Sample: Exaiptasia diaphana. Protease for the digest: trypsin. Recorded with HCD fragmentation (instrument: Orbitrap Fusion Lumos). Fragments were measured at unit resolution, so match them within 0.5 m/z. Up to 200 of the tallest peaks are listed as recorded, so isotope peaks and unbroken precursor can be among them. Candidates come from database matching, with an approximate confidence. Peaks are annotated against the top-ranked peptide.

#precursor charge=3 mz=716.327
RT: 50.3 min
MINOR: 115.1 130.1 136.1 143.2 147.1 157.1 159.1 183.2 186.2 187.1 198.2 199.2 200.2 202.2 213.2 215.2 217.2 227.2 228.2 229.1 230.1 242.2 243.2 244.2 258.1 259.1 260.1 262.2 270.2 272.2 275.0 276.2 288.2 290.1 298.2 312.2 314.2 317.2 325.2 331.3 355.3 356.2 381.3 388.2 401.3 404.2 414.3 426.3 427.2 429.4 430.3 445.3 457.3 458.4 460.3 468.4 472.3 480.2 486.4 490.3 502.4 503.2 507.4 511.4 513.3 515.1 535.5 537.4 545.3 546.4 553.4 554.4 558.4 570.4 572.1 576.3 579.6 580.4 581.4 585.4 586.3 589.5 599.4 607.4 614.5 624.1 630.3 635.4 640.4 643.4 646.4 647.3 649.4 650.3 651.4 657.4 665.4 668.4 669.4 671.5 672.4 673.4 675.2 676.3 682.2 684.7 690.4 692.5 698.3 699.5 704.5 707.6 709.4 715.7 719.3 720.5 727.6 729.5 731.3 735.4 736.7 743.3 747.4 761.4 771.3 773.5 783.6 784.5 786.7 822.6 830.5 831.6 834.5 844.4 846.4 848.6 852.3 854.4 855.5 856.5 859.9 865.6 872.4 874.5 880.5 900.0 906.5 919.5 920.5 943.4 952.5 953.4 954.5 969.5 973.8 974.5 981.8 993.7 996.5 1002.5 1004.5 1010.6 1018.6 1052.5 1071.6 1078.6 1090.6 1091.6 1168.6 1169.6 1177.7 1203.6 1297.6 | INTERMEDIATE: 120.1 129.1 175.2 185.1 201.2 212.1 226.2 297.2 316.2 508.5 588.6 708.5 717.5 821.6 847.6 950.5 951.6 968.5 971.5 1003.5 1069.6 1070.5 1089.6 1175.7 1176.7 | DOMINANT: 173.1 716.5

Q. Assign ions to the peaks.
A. 175.2 is y1 +R; 262.2 is y2 +S; 553.4 is y4 +YK; 668.4 is y5 +D; 854.4 is y7 +AD; 968.5 is y8 +N; 1069.6 is y9 +T; 535.5 is y9^2+; 1168.6 is y10 +V; 1297.6 is y11 +E; 649.4 is y11^2+; 729.5 is y12^2+ +C[+57.0215]; 859.9 is y14^2+ +FN; 201.2 is b2 +SL; 316.2 is b3 +D; 429.4 is b4 +L; 576.3 is b5 +F; 690.4 is b6 +N; 1078.6 is b9 +C[+57.0215]EV; 943.4 is b16^2+; 244.2 is y2-18; 183.2 is b2-18; 672.4 is b6-18; 173.1 is a2; 288.2 is a3; 120.1 is imm F; 136.1 is imm Y; 969.5 is y8 isotope; 1070.5 is y9 isotope; 1169.6 is y10 isotope

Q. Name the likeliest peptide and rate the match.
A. SLDLFNC[+57.0215]EVTNADDYKSR - 0.99